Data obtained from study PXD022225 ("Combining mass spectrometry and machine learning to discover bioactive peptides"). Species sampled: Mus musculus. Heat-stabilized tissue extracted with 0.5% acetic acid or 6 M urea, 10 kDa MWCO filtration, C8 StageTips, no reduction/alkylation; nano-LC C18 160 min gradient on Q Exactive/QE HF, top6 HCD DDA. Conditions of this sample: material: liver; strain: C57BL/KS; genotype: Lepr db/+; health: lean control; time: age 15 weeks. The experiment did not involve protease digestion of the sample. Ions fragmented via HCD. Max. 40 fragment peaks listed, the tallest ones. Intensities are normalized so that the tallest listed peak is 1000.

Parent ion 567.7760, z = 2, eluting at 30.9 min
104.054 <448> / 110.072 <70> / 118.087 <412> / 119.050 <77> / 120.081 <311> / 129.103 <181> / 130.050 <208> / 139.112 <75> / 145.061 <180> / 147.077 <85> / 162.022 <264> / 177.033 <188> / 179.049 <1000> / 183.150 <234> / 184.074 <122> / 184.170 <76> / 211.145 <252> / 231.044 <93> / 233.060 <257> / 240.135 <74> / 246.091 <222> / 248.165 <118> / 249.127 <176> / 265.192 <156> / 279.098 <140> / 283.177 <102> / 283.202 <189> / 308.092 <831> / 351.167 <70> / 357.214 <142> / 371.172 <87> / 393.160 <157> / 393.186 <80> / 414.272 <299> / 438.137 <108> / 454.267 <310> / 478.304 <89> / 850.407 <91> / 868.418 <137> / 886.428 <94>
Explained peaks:
104.054	M immonium
118.087	y1
249.127	y2
868.418	b9-H2O
886.428	b9
240.135	b2
Leading candidate: (pyro)-QKLQGSSSSMV (0.90)
Modified residues: cyclisation to pyroglutamate on the N-terminus
Calculated monoisotopic mass: 1133.5387 Da
Intensity explained: 16%
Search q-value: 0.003
Organism: Mus musculus